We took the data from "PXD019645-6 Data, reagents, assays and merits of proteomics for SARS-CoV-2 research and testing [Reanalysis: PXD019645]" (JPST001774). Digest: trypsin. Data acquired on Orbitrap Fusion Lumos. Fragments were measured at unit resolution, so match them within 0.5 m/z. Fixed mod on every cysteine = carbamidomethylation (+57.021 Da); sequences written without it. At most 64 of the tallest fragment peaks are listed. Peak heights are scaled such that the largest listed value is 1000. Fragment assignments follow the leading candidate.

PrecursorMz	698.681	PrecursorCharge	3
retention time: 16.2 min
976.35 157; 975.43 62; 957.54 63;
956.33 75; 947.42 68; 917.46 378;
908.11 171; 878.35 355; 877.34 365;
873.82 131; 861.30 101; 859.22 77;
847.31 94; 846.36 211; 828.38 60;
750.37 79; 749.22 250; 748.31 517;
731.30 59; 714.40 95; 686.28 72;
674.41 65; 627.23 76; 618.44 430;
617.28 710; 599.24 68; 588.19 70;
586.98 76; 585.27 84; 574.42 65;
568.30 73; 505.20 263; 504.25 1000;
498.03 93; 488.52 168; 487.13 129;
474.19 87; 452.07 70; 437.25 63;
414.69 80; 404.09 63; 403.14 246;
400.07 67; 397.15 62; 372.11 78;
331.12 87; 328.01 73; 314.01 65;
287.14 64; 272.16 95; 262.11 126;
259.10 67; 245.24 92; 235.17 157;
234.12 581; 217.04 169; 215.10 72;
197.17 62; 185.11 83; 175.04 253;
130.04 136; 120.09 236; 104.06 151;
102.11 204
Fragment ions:
175.04  y1
403.14  y3
504.25  y4
617.28  y5
748.31  y6
877.34  y7
873.82  y14++
917.46  y15++
262.11  b2
975.43  b8
488.52  b8++
272.16  y2-NH3
487.13  y4-NH3
599.24  y5-H2O
908.11  y15-H2O++
331.12  b3-H2O
714.40  b6-NH3
828.38  b7-H2O
234.12  a2
846.36  b7 or b14++
104.06  immonium M
120.09  immonium F
404.09  y3 iso1
505.20  y4 iso1
749.22  y6 iso1
Possible sequences:
1. NFSLRIDELEEMLTNNR (prob. 99%)
Mods: none
Elemental formula: C88H144N26O31S
Calculated monoisotopic mass: 2093.0212 Da
Share of listed intensity explained: 62%
Backbone bonds with an ion: 9 of 16
Neutral mass: 2093.021 Da